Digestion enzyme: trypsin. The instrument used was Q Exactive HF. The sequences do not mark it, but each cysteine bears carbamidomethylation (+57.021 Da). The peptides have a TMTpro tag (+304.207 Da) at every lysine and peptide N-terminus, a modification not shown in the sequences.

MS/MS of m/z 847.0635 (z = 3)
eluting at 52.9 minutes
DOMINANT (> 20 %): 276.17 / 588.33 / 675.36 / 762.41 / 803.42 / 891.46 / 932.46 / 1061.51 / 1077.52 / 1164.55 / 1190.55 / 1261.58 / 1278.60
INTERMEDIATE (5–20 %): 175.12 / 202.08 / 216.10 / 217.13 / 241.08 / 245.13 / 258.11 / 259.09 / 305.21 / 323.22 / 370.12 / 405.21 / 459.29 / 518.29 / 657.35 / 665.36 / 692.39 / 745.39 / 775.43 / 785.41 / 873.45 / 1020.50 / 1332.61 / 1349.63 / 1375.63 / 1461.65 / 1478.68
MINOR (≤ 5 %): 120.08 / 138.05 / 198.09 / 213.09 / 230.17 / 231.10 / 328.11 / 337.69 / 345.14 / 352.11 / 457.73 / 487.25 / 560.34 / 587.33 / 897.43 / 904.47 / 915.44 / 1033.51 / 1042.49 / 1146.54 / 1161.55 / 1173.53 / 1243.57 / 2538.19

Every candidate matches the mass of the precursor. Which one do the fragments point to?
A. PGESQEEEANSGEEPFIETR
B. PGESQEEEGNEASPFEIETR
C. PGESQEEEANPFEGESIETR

Best fit: A

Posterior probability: 99%
Explained peaks:
120.08  imm. F
175.12  y1+
198.09  internal-SQ-H2O
202.08  internal-NS
213.09  internal-ET-H2O
216.10  internal-SQ
217.13  internal-PF-CO
231.10  internal-ET
241.08  internal-EE-H2O
245.13  internal-PF
259.09  internal-EE
276.17  y2+
305.21  cleaved tag
345.14  internal-ESQ
405.21  y3+
459.29  b2+
487.25  internal-EPFI
518.29  y4+
560.34  a3+
588.33  b3+
657.35  b4-H2O+
665.36  y5+
675.36  b4+
745.39  y6-NH3+
762.41  y6+
775.43  a5+
785.41  b5-H2O+
803.42  b5+
873.45  y7-H2O+
891.46  y7+
904.47  a6+
915.44  b6-NH3+
932.46  b6+
1020.50  y8+
1033.51  a7+
1061.51  b7+
1077.52  y9+
1146.54  y10-H2O+
1164.55  y10+
1173.53  b8-NH3+
1190.55  b8+
1243.57  b9-H2O+
1261.58  b9+
1278.60  y11+
1332.61  y12-NH3+
1349.63  y12+
1375.63  b10+
1461.65  y13-NH3+
1478.68  y13+